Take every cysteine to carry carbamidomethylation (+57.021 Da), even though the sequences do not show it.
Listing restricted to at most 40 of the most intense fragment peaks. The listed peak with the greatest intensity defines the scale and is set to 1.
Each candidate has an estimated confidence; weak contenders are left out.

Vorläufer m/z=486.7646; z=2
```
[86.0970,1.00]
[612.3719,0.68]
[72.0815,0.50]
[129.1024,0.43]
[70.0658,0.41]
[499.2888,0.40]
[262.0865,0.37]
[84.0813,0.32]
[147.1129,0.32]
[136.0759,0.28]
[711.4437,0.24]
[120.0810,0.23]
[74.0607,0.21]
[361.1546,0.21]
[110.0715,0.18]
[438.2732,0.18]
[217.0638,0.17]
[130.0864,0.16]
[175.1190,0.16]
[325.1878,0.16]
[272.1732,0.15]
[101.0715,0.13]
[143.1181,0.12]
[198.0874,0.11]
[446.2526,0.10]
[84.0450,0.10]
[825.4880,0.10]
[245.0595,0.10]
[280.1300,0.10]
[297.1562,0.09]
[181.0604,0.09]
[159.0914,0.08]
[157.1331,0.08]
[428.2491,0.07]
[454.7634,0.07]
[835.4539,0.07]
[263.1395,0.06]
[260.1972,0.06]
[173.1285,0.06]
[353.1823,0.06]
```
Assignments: 72.0815 [V immonium], 84.0813 [K-NH3 immonium], 86.0970 [L/I immonium], 129.1024 [y1-H2O+], 130.0864 [y1-NH3+], 147.1129 [y1+], 198.0874 [b2-CH4SO+], 245.0595 [b2-NH3+], 260.1972 [y2+], 262.0865 [b2+], 297.1562 [b3-CH4SO+], 353.1823 [internal LAD[Dehydrated]A], 361.1546 [b3+], 428.2491 [y4+], 454.7634 [prec-CH4SO++], 499.2888 [y5+], 612.3719 [y6+], 711.4437 [y7+], 825.4880 [y8+]
First choice: M[Oxidation]NVLAD[Dehydrated]ALK
Estimated confidence: 85%
Close rivals: something unlisted - 15%
Mods: oxidation on M1 and dehydration on D6 | Elemental formula: C42H73N11O13S | Monoisotopic mass: 971.5110 Da | Error: +3.7 ppm | Intensity explained: 63% | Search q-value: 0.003 | Protein match: Small ribosomal subunit protein uS8 (RPS15A, P62244) | Residues: 4-12 | Species: Homo sapiens

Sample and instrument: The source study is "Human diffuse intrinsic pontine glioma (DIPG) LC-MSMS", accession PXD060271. Source species: Homo sapiens. Experimental condition: material: cells; extract: anti-Flag immunoprecipitation. The peptides come from proteins digested with trypsin. Run on Q Exactive HF, fragmented with HCD.